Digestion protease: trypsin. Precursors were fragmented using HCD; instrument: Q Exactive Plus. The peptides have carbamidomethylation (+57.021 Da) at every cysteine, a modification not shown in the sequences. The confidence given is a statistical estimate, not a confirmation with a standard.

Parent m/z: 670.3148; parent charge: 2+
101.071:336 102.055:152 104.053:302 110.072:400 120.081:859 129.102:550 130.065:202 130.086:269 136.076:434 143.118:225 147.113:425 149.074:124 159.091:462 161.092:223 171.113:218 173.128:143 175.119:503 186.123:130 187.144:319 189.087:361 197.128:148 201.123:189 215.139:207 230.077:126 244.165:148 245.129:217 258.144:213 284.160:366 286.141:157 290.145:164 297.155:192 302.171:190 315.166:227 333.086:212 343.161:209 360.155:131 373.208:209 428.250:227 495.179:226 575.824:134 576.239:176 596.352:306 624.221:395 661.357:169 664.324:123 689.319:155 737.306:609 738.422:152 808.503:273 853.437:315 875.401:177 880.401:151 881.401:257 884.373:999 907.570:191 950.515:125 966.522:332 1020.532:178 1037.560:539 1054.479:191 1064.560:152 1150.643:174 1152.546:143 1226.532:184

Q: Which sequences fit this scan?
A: {"LGDGLFLQ[Deamidated]CCR": "99%"}

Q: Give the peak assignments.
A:
884.373: y(6)
120.081: imm(F)
737.306: y(5)
175.119: y(1)
624.221: y(4)
315.166: a(4)
495.179: y(3)
143.118: a(2)
171.113: b(2)
258.144: a(3)
343.161: b(4)
1054.479: y(8)
1226.532: y(10)
286.141: b(3)
230.077: internal GDG

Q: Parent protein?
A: Isocitrate dehydrogenase [NAD] subunit gamma 1, mitochondrial (Idh3g, P70404), residues 227 to 237.

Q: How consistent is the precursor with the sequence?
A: Expected m/z 670.3103; deviation +6.7 ppm.

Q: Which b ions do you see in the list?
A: b2, b3 and b4.

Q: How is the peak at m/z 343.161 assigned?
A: That's b(4) at m/z 343.161, in other words the first 4 residues (LGDG), charge 1+.